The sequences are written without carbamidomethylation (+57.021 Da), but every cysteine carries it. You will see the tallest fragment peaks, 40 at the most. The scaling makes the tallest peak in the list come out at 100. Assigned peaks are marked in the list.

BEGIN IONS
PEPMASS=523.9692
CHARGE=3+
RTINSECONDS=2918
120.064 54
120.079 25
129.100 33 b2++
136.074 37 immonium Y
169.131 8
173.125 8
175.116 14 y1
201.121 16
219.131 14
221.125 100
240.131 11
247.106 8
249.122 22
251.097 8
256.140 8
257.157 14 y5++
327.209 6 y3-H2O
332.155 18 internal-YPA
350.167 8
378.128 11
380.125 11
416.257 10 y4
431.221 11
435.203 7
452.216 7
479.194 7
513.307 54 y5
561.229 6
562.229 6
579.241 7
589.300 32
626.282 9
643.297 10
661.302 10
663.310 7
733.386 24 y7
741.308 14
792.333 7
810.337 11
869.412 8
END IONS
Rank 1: KKPVTPWGYPALGR (90%)
Modified residues: none | Theoretical neutral mass: 1568.8827 Da | Precursor error: +1.9 ppm | Matched intensity: 31% | Neutral mass: 1568.886 Da | Residues the ladder does not order: P3-W7, G8-Y9, A11-G13

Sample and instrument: The sample derives from Arabidopsis thaliana. Protease for the digest: trypsin. MS instrument: Orbitrap Exploris 480 | fragmentation: HCD.